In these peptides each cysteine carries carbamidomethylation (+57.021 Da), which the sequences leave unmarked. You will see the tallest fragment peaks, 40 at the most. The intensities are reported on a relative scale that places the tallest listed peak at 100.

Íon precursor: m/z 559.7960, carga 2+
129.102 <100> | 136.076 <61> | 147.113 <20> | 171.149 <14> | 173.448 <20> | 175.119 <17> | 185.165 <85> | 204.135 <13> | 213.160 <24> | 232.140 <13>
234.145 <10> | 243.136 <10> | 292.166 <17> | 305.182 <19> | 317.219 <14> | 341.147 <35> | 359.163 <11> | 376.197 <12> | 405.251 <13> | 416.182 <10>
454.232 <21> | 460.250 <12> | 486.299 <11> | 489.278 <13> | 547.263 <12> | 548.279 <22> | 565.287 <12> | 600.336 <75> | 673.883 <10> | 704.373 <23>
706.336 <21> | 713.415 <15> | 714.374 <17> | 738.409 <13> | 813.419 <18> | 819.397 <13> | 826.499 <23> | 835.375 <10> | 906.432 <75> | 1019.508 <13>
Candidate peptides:
1) VLSDK[Formyl]GWASK - 90%
Modified residues: formylation on K5
Calculated mass: 1117.5768 Da
Precursor error: +0.6 ppm
Cleavages seen: 8 of 9
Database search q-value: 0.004
Species: Fusobacterium nucleatum
Neutral mass: 1117.577 Da
Residues whose order the peaks leave open: G6-W7
Fragment assignments:
129.102 → y1-H2O
147.113 → y1
185.165 → a2
213.160 → b2
234.145 → y2
305.182 → y3
548.279 → y5
704.373 → y6
819.397 → y7
906.432 → y8
1019.508 → y9

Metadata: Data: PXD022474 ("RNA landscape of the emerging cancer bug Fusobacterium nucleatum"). The specimen is from Fusobacterium nucleatum subsp. nucleatum ATCC 23726. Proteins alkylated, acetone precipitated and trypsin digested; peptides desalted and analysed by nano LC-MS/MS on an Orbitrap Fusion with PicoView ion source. Sample conditions: strain: ATCC 23726. Digested with trypsin. Mass spectrometer: Orbitrap Fusion. Fragmentation method: HCD.